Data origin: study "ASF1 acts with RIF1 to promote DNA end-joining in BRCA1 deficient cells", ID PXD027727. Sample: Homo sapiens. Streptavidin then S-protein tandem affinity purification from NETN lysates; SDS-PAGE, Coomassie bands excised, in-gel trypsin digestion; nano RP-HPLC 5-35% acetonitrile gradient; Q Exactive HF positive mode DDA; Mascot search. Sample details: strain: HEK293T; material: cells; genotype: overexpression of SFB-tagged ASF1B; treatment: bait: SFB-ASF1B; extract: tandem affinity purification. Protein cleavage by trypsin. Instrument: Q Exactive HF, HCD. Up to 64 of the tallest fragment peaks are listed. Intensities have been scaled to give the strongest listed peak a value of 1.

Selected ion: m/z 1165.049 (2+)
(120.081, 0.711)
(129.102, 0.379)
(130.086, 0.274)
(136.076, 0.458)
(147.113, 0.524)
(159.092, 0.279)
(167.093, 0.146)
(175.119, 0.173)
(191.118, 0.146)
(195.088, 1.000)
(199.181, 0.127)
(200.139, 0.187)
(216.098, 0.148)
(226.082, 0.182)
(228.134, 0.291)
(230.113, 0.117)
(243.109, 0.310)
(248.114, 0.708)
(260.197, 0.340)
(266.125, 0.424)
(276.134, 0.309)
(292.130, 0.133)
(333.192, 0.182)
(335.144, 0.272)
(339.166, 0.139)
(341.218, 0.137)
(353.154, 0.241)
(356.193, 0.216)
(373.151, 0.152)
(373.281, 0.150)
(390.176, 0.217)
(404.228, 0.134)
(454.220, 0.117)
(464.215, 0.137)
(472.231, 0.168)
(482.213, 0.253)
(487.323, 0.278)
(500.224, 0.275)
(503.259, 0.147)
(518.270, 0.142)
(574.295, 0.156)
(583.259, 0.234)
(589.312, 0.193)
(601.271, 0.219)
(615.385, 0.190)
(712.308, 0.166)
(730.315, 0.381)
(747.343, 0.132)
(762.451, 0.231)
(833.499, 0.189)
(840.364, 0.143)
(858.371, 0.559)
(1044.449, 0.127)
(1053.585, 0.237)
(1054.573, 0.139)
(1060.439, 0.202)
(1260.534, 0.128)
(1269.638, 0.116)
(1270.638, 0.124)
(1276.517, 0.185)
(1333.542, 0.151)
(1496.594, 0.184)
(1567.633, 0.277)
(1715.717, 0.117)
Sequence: HGASFTEQW[+15.9949]TDGYAFQNLIK
P(correct): 90%
PTMs: oxidation on W9; Calculated monoisotopic mass: 2328.0811 Da; Matched intensity: 82%; Backbone bonds with an ion: 17 of 19; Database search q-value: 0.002; Observed mass: 2328.083 Da; Stretches of unproven order: H1-G2, T10-D11
Assignments:
120.081 F immonium
129.102 y1-H2O
130.086 y1-NH3
136.076 Y immonium
147.113 y1
159.092 W immonium
167.093 a2
195.088 b2
200.139 internal NL-CO
216.098 internal GAS
228.134 internal NL
243.109 internal QN
248.114 b3-H2O
260.197 y2
266.125 b3
276.134 internal FQ
292.130 internal GYA
335.144 b4-H2O
341.218 internal NLI
353.154 b4
356.193 internal QNL
373.281 y3
390.176 internal FQN
472.231 a5
482.213 b5-H2O
487.323 y4
500.224 b5
503.259 internal FQNL
583.259 b6-H2O
601.271 b6
615.385 y5
712.308 b7-H2O
730.315 b7
762.451 y6
833.499 y7
840.364 b8-H2O
858.371 b8
1053.585 y9
1060.439 b9
1269.638 y11
1270.638 y11 isotope
1276.517 b11
1333.542 b12
1496.594 b13
1567.633 b14